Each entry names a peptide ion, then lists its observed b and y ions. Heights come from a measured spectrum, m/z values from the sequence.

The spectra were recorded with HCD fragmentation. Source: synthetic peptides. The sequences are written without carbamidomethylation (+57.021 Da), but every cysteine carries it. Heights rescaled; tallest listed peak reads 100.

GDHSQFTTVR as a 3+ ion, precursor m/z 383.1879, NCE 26
175.1190	17.8 y1
238.6450	3.6 y4 2+
274.1874	32.2 y2
310.1146	5.6 b3
375.2350	99.1 y3
387.1643	4.7 b7 2+
397.1466	3.1 b4
476.2827	100.0 y4
525.2052	31.9 b5
623.3511	13.9 y5
672.2736	14.2 b6

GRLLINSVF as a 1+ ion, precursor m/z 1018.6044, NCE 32
166.0863	11.8 y1
214.1299	62.1 b2
327.2139	22.7 b3
440.2980	33.9 b4
553.3820	29.9 b5
579.3137	13.5 y5
667.4250	49.1 b6
754.4570	72.0 b7
853.5254	100.0 b8

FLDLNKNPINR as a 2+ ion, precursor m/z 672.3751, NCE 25
175.1190	17.0 y1
261.1598	26.0 b2
289.1619	11.7 y2
371.2219	2.9 y6 2+
376.1867	70.4 b3
402.2459	2.8 y3
428.2434	7.7 y7 2+
484.7854	48.4 y8 2+
489.2708	10.9 b4
499.2987	94.2 y4
542.2989	100.0 y9 2+
598.8409	39.9 y10 2+
603.3137	20.0 b5
613.3416	96.1 y5
731.4086	14.3 b6
741.4366	46.9 y6
845.4516	41.7 b7
855.4796	65.6 y7
968.5636	21.3 y8
1055.5884	7.8 b9
1083.5906	54.5 y9
1169.6313	6.9 b10
1196.6746	2.0 y10

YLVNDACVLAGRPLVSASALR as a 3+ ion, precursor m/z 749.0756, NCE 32
175.1190	6.6 y1
277.1547	53.2 b2
359.2401	0.6 y3
376.2231	3.8 b3
446.2722	0.6 y4
457.2769	0.5 y9 2+
490.2660	0.8 b4
517.3093	1.0 y5
535.3275	1.4 y10 2+
563.8382	10.9 y11 2+
599.3568	14.1 y12 2+
604.3413	2.5 y6
605.2930	1.2 b5
655.8988	21.4 y13 2+
703.4097	1.3 y7
705.4330	15.8 y14 2+
785.4483	30.0 y15 2+
820.9669	47.5 y16 2+
878.4803	30.3 y17 2+
913.5466	10.1 y9
935.5018	100.0 y18 2+
985.0360	96.6 y19 2+
1041.5780	7.1 y20 2+

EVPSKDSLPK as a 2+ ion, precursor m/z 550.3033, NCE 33
147.1128	4.4 y1
229.1183	7.3 b2
244.1656	23.6 y2
344.2054	1.0 y6 2+
357.2496	1.0 y3
387.7214	2.2 y7 2+
413.2031	0.3 b4
436.2478	100.0 y8 2+
444.2816	5.8 y4
485.7820	1.2 y9 2+
541.2980	8.6 b5
559.3086	6.0 y5
656.3250	0.5 b6
687.4036	8.2 y6
774.4356	19.9 y7
856.4411	0.9 b8
871.4883	45.9 y8

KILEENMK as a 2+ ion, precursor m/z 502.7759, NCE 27
147.1128	8.8 y1
242.1863	9.3 b2
278.1533	3.4 y2
355.2704	2.8 b3
382.1864	0.7 y6 2+
392.1962	5.4 y3
438.7284	0.4 y7 2+
484.3130	1.8 b4
521.2388	10.2 y4
613.3555	1.5 b5
650.2814	17.3 y5
727.3985	4.1 b6
763.3655	100.0 y6
858.4390	5.3 b7
876.4495	51.2 y7

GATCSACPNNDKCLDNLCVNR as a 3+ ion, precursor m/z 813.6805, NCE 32
129.0659	8.4 b2
175.1190	14.5 y1
230.1135	15.0 b3
289.1619	14.7 y2
388.2303	10.3 y3
390.1442	3.0 b4
477.1762	2.3 b5
548.2609	29.0 y4
646.3159	6.0 y10 2+
661.3450	17.1 y5
703.8294	3.1 y11 2+
760.8508	6.3 y12 2+
775.3879	40.4 y6
817.8723	9.3 y13 2+
866.3987	100.0 y14 2+
890.4149	33.9 y7
946.4140	34.0 y15 2+
981.9326	20.6 y16 2+
1003.4990	21.6 y8
1025.4486	41.7 y17 2+
1105.4639	10.3 y18 2+
1155.9878	3.1 y19 2+
1163.5295	35.7 y9
1291.6245	11.6 y10
1406.6515	5.5 y11
1520.6945	3.4 y12
1731.7902	5.6 y14